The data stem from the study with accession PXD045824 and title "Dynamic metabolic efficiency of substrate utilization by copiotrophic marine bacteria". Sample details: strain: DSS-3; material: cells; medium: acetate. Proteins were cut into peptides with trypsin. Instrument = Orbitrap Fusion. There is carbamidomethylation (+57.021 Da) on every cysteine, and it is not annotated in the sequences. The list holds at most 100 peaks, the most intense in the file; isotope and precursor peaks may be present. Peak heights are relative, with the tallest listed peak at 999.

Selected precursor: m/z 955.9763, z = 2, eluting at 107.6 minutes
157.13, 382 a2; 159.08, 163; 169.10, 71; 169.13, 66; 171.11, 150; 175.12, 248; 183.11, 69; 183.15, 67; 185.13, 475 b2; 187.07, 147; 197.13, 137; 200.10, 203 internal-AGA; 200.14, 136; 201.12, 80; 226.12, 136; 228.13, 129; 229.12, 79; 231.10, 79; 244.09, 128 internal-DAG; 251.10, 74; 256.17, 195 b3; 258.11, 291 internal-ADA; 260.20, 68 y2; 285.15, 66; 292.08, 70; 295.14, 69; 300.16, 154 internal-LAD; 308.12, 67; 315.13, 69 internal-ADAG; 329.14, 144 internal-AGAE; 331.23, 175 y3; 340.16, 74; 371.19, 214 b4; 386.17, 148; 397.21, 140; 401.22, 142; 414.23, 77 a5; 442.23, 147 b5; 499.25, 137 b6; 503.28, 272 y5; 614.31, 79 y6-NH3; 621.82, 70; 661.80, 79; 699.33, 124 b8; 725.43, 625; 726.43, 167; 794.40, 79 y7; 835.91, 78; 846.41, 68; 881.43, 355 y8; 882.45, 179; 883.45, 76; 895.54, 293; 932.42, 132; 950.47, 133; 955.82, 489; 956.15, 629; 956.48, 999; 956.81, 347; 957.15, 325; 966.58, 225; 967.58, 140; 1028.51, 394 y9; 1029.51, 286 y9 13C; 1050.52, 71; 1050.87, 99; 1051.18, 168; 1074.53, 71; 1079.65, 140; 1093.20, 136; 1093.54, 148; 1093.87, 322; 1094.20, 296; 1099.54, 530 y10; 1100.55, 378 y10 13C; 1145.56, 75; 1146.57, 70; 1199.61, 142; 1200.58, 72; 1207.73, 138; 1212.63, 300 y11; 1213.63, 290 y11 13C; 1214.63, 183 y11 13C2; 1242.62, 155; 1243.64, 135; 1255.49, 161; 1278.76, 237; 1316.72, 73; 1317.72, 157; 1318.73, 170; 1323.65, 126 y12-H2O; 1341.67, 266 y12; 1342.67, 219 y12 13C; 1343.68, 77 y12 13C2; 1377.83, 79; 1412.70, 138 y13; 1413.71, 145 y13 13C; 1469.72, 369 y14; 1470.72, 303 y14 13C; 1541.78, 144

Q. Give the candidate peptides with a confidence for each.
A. ALADAGAELAFSYQGDALK 99%